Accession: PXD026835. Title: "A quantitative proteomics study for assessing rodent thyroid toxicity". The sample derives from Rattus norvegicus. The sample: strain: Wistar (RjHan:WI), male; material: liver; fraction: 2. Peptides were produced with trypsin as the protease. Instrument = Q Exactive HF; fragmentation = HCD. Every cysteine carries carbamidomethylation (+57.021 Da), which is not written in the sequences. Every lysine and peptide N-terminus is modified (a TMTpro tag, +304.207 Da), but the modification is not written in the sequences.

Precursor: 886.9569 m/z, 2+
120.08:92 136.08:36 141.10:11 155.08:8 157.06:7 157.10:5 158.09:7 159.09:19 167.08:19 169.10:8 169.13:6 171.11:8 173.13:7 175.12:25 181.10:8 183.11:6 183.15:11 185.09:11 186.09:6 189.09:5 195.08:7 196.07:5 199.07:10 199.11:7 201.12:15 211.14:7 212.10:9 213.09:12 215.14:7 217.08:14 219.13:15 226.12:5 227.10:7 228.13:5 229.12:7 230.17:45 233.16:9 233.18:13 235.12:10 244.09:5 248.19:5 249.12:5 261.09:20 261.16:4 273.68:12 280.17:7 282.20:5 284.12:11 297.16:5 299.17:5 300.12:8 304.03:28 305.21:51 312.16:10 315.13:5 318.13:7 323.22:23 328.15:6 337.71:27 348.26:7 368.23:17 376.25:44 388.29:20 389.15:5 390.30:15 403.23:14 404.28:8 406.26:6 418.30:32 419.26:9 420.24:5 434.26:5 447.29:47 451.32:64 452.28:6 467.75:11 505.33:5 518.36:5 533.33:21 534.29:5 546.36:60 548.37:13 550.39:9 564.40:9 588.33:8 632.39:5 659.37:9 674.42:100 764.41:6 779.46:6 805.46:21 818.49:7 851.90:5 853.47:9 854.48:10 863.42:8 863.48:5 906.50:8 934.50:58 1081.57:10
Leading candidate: AAVQMEFLGSSETV
Confidence: near certain, 99%
Formula: C71[13C]7H126N16[15N]2O26S; Theoretical neutral mass: 1771.8987 Da; Error: +0.3 ppm; Cleavages seen: 8 of 13; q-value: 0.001; Source protein: Solute carrier family 2, facilitated glucose transporter member 2 (Slc2a2, Q68FZ1); Taxon: Rattus norvegicus; Measured neutral mass: 1771.899 Da
Assignments: immonium F at 120.08 | y2-H2O+ at 201.12 | y2+ at 219.13 | internal AVQ at 299.17 | internal SET-H2O at 300.12 | intact tag at 305.21 | internal SET at 318.13 | a1+ at 348.26 | b1+ at 376.25 | internal QME at 389.15 | b2+ at 447.29 | a3+ at 518.36 | b3+ at 546.36 | b4+ at 674.42 | b5+ at 805.46 | a6+ at 906.50 | b6+ at 934.50 | b7+ at 1081.57